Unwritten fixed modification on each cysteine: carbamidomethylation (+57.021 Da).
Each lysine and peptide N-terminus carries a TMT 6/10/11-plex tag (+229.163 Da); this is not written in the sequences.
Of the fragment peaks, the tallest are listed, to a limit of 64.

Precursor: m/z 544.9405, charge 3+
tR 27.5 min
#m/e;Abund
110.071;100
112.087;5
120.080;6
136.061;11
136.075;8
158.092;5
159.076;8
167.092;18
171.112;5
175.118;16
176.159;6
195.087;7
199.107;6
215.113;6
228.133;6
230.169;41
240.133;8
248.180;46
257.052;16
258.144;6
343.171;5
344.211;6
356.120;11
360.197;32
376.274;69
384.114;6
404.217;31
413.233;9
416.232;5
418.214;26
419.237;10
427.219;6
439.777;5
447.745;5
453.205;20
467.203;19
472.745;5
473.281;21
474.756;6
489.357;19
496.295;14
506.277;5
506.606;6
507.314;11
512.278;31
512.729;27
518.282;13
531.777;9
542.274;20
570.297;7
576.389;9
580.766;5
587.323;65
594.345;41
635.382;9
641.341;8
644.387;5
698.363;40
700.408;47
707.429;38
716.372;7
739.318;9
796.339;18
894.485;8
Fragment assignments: 175.118 is y1, 360.197 is y4, 473.281 is y5, 587.323 is y6, 700.408 is y7, 419.237 is y8 2+, 894.485 is y9, 447.745 is y9 2+, 344.211 is b1, 739.318 is b4, 796.339 is b5, 467.203 is b6 2+, 580.766 is b8 2+, 158.092 is y1-NH3, 215.113 is y2-NH3, 343.171 is y4-NH3, 570.297 is y6-NH3, 413.233 is b2-H3PO4, 542.274 is b3-H3PO4, 641.341 is b4-H3PO4, 698.363 is b5-H3PO4, 418.214 is b6-H3PO4 2+, 474.756 is b7-H3PO4 2+, 531.777 is b8-H3PO4 2+, 512.278 is parent-H3PO4 3+, 167.092 is int(GH-CO), 171.112 is int(IG), 195.087 is int(GH), 228.133 is int(LN), 110.071 is imm(H), 112.087 is imm(R-NH3), 230.169 is tag ion
Top hit: NS(ph)EVGHLNIGAGR (99%)
Mods: phosphorylation on S2 | Elemental formula: C62[13C]4H111N21[15N]O24P | Error: +0.8 ppm | Bonds covered: 8 of 12 | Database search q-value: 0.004 | Source protein: 2,3-bisphosphoglycerate-independent phosphoglycerate mutase (gpmI, Q97L53) | Position in protein: 61-73 | Taxon: Clostridium acetobutylicum

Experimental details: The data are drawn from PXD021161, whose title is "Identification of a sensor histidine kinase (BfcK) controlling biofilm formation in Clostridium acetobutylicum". The sample was sourced from Clostridium acetobutylicum. Conditions of this sample: medium: P2 fermentation medium. For digestion, trypsin was used. Instrument: Q Exactive (fragmentation by HCD).